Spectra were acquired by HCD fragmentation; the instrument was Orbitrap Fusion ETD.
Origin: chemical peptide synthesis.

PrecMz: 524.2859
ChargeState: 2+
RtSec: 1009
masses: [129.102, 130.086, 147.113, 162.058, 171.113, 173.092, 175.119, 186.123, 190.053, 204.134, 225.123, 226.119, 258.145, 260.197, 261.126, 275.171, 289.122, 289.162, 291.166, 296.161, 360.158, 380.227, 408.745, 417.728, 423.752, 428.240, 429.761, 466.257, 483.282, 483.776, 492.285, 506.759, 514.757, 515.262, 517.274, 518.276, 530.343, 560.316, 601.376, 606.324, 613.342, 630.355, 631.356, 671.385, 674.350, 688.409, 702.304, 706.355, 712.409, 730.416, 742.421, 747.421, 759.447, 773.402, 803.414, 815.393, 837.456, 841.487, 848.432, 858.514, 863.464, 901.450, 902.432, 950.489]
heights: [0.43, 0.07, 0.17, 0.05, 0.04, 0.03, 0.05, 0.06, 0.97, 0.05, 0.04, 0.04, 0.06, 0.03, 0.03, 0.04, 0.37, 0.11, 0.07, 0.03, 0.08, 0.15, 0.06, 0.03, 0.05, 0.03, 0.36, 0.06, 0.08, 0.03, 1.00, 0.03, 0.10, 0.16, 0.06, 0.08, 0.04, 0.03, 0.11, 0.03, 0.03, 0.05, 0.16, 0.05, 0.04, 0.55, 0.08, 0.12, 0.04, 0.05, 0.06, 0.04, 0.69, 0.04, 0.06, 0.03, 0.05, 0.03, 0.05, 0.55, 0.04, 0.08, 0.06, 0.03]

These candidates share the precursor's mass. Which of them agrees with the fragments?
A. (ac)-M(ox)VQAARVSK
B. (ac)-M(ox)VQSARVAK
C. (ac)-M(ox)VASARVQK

Candidate C, (ac)-M(ox)VASARVQK.

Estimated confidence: confident
Fragment matches: 147.113 y1+, 275.171 y2+, 530.343 y4+, 601.376 y5+, 688.409 y6+, 759.447 y7+, 380.227 y7++, 858.514 y8+, 429.761 y8++, 190.053 b1+, 289.122 b2+, 360.158 b3+, 773.402 b7+, 901.450 b8+, 129.102 y1-H2O+, 130.086 y1-NH3+, 258.145 y2-NH3+, 671.385 y6-NH3+, 742.421 y7-NH3+, 841.487 y8-NH3+, 225.123 b2-CH4SO+, 296.161 b3-CH4SO+, 837.456 b8-CH4SO+, 162.058 a1+, 261.126 a2+, 492.285 parent-CH4SO++, 171.113 internal VA